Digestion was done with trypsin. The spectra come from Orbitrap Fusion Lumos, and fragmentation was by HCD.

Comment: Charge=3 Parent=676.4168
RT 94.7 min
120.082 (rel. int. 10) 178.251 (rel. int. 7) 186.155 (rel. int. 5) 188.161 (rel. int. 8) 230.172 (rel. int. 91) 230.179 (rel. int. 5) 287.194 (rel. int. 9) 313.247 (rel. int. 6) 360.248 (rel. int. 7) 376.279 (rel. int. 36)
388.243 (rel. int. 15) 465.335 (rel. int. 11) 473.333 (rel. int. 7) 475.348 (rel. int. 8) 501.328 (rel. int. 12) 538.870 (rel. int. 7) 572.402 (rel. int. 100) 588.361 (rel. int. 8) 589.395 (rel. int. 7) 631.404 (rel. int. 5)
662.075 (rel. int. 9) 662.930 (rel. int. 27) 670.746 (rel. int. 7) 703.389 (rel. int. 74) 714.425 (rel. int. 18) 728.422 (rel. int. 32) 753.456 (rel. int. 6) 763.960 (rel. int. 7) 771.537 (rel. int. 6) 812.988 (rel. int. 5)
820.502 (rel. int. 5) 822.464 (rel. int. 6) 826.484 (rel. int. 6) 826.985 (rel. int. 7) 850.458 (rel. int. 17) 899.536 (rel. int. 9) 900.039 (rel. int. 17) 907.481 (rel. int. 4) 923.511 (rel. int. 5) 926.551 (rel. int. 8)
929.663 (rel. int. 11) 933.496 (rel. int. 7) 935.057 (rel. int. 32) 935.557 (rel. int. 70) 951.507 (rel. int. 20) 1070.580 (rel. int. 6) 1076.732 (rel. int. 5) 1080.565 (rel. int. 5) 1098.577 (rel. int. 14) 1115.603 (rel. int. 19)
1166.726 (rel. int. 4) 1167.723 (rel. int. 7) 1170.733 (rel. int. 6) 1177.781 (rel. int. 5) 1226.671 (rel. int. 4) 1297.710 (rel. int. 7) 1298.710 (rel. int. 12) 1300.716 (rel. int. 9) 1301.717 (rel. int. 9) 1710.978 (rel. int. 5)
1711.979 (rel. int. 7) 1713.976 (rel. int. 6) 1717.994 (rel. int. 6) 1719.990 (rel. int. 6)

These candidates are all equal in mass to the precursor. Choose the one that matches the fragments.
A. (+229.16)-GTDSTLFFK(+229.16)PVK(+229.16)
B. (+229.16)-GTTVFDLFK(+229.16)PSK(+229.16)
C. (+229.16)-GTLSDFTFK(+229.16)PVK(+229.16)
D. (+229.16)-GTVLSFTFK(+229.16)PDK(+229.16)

C.

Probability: 0.99
Fragment matches: [(376.28, "y1"), (475.35, "y2"), (572.40, "y3"), (929.66, "y4"), (465.34, "y4^2+"), (1076.73, "y5"), (538.87, "y5^2+"), (1177.78, "y6"), (589.40, "y6^2+"), (662.93, "y7^2+"), (763.96, "y9^2+"), (820.50, "y10^2+"), (287.19, "b1"), (388.24, "b2"), (501.33, "b3"), (588.36, "b4"), (703.39, "b5"), (850.46, "b6"), (951.51, "b7"), (1098.58, "b8"), (728.42, "b9^2+"), (826.48, "b11^2+"), (933.50, "b7-18"), (1080.57, "b8-18"), (360.25, "a2"), (473.33, "a3"), (822.46, "a6"), (923.51, "a7"), (1070.58, "a8"), (670.75, "prec-17^3+"), (753.46, "int(FTFK(+229.16))"), (120.08, "imm. F"), (230.17, "cleaved tag"), (826.99, "b11^2+ iso1")]